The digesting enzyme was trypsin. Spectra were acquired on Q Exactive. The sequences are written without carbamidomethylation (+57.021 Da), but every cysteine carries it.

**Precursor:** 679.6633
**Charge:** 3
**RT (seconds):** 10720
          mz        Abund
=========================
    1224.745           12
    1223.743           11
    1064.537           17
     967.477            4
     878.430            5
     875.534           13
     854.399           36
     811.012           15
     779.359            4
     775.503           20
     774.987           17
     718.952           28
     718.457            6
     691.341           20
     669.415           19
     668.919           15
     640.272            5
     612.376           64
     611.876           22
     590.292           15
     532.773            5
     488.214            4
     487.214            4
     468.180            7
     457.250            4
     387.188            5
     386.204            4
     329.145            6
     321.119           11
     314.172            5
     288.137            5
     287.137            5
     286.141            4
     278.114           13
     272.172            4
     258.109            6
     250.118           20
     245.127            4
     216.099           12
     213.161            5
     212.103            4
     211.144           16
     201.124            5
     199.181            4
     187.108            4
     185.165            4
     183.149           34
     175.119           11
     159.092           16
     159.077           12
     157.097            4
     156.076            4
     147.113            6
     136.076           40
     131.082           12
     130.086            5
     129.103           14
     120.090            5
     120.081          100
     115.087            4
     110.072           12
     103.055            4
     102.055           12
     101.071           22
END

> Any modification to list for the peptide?
No, nothing to report.

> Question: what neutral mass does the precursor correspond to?
Take the m/z, subtract 1.00728, multiply what remains by 3, and you get 2035.968 Da.

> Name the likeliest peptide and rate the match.
1. NYSQFVSFPIYTWQEK | 0.99

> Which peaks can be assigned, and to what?
- 147.11: y1 +K
- 590.29: y4 +WQE
- 691.34: y5 +T
- 854.40: y6 +Y
- 967.48: y7 +I
- 1064.54: y8 +P
- 532.77: y8 2+
- 278.11: b2 +NY
- 640.27: b5 +SQF
- 129.10: y1-H2O
- 130.09: y1-NH3
- 386.20: y3-H2O
- 387.19: y3-NH3
- 287.14: y4-NH3 2+
- 250.12: a2
- 101.07: immonium Q
- 102.06: immonium E
- 120.08: immonium F
- 136.08: immonium Y
- 159.09: immonium W

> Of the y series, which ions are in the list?
y1, y4, y5, y6, y7 and y8.

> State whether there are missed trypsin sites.
The peptide contains none.

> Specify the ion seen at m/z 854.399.
m/z 854.399 is assigned as y6, that is, the last 6 residues (YTWQEK), charge 1+.